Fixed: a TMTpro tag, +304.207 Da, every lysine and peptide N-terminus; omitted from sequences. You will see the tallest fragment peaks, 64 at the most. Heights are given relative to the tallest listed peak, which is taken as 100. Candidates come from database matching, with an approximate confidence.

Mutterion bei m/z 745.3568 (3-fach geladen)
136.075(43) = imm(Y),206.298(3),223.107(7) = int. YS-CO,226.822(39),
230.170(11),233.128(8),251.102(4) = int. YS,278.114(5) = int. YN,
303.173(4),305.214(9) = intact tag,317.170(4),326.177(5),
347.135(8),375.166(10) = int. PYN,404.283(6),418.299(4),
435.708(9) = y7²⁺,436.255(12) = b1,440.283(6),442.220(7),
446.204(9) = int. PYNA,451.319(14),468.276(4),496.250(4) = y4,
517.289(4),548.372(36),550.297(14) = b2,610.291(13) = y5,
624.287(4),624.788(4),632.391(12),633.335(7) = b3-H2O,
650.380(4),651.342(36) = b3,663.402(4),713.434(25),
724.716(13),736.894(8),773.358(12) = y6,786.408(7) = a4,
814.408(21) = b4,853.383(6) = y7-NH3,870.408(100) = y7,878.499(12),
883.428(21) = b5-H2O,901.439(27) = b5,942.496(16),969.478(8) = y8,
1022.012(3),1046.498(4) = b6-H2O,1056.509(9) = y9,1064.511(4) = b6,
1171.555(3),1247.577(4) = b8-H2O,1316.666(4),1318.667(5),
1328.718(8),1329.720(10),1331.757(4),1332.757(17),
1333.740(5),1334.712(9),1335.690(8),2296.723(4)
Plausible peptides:
1. MNTYSYNSVPYNAYSR	99%
Mods: only the fixed ones
Elemental formula: C93[13C]7H145N23[15N]2O31S
Precursor error: +2.3 ppm
Protein: Bdellovibrio beta-sandwich domain-containing protein (Bd1046, Q6MP22)
Residues: 326-341
Protein's organism: Bdellovibrio bacteriovorus
Precursor neutral mass: 2233.049 Da
Stretches of unproven order: A13-R16

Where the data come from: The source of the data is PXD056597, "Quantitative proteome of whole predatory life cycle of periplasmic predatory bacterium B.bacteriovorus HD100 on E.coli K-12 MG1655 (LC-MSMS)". Sample source (organism): Bdellovibrio bacteriovorus HD100. Sample details: strain: HD100 and K-12 MG1655; material: cell pellet; genotype: wild type; medium: Ca/HEPES buffer. The protease here was trypsin. The data come from Orbitrap Fusion Lumos.